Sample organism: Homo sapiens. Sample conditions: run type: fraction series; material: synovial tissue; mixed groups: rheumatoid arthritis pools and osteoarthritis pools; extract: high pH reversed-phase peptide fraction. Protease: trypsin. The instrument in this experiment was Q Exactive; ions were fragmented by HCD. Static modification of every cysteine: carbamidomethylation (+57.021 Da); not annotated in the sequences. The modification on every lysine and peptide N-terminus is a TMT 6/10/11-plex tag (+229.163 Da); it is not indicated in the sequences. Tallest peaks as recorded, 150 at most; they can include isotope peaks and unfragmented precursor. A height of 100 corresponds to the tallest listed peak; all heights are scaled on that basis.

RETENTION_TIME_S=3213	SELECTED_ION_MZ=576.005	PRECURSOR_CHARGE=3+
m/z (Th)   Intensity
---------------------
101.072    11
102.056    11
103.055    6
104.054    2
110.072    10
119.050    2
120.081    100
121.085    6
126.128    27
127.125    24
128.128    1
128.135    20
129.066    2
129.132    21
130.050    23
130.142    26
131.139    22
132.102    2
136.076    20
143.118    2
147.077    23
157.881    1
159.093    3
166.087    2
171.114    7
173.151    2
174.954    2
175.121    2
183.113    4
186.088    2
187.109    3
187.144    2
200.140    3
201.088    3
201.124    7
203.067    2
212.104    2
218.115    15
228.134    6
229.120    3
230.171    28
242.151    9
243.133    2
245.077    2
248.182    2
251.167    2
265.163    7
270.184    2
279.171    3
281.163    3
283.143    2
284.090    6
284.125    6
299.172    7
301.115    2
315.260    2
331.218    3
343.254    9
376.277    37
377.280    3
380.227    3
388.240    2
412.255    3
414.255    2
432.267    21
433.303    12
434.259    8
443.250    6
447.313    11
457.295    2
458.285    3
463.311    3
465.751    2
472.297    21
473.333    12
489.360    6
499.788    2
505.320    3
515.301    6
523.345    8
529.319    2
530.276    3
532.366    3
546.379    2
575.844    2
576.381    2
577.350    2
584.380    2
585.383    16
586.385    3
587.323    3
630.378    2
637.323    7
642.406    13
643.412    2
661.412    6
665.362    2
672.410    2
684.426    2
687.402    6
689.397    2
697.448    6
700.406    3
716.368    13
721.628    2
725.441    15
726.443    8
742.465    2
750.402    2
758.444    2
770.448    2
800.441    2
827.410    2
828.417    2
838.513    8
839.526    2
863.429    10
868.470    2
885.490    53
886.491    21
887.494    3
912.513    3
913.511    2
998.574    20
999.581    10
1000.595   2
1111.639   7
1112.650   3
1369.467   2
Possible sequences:
#1 LEIGQDLIQVAVAQ	almost certain
Modified residues: only the fixed ones
Formula: C74[13C]4H133N18[15N]O24
Theoretical neutral mass: 1724.9875 Da
Explained intensity: 43%
Cleavages seen: 8 of 13
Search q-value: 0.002
Organism: Homo sapiens
Neutral mass: 1724.993 Da
Specificity: one end was not made by the enzyme
Assignments: immonium Q at 101.07, immonium E at 102.06, reporter ion at 126.13, reporter ion at 127.13, reporter ion at 128.13, reporter ion at 128.14, y1-18 at 129.07, reporter ion at 129.13, reporter ion at 130.14, reporter ion at 131.14, y1 at 147.08, y2-17 at 201.09, y2 at 218.12, whole tag at 230.17, int AVA at 242.15, int VAV at 270.18, y3-18 at 299.17, int GQD at 301.12, a1 at 315.26, b1 at 343.25, int IQVA at 412.26, b2 at 472.30, b3 at 585.38, b3 iso1 at 586.39, b4 at 642.41, b4 iso1 at 643.41, b6-17 at 868.47, b6 at 885.49, b6 iso1 at 886.49, b6 iso2 at 887.49, b7 at 998.57, b7 iso1 at 999.58